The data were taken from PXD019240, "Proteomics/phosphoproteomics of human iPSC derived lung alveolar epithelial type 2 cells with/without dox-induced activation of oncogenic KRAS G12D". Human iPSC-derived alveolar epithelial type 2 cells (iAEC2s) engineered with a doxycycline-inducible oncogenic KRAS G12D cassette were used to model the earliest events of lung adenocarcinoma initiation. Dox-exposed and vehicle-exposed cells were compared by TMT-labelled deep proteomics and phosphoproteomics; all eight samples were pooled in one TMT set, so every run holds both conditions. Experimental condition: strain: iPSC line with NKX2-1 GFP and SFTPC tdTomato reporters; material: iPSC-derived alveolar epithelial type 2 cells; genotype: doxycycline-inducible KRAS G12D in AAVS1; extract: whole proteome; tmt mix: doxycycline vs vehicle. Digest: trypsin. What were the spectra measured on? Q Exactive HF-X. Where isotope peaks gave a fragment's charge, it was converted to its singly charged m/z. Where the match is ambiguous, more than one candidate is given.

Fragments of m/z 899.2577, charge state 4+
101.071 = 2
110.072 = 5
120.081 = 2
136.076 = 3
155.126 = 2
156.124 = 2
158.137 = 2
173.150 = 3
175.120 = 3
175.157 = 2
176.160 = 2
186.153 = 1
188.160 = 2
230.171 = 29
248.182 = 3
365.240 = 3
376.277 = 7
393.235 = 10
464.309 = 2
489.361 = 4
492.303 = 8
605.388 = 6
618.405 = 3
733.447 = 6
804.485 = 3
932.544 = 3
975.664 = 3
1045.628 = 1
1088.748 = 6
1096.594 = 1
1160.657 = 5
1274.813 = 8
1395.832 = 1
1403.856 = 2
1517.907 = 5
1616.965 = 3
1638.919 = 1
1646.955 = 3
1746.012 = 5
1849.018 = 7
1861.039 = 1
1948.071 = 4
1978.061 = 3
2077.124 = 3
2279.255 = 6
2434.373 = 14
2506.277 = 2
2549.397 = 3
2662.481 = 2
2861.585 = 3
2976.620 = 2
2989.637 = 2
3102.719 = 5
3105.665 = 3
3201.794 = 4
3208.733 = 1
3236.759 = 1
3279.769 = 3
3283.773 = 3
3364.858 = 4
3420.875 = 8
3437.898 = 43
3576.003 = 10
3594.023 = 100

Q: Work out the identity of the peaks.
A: 376.277 (y1 +K[TMT6plex]) | 489.361 (y2 +I) | 618.405 (y3 +E) | 975.664 (y4 +K[TMT6plex]) | 1088.748 (y5 +L) | 1274.813 (y7 +GE) | 1403.856 (y8 +E) | 1616.965 (y10 +VN) | 1746.012 (y11 +E) | 1861.039 (y12 +D) | 1948.071 (y13 +S) | 2434.373 (y15 +K[TMT6plex]E) | 2549.397 (y16 +D) | 2662.481 (y17 +I) | 2861.585 (y19 +AQ) | 2989.637 (y20 +Q) | 3102.719 (y21 +L) | 3201.794 (y22 +V) | 393.235 (b1 +[TMT6plex]-Y) | 492.303 (b2 +V) | 605.388 (b3 +L) | 733.447 (b4 +Q) | 804.485 (b5 +A) | 932.544 (b6 +Q) | 1045.628 (b7 +I) | 1160.657 (b8 +D) | 1517.907 (b9 +K[TMT6plex]) | 1646.955 (b10 +E) | 1849.018 (b12 +SD) | 1978.061 (b13 +E) | 2077.124 (b14 +V) | 2506.277 (b18) | 2976.620 (b20 +LK[TMT6plex]) | 3105.665 (b21 +E) | 365.240 (a1) | 464.309 (a2) | 3594.023 (prec) | 101.071 (imm. Q) | 136.076 (imm. Y) | 230.171 (intact tag)

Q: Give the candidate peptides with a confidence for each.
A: {"[TMT6plex]-YVLQAQIDK[TMT6plex]ESDEVNEGELK[TMT6plex]EIK[TMT6plex]": "almost certain, 99%"}

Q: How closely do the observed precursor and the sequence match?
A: Against the calculated m/z of 899.2576, the error is +0.2 ppm.

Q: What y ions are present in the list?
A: y1, y2, y3, y4, y5, y7, y8, y10, y11, y12, y13, y15, y16, y17, y19, y20, y21 and y22.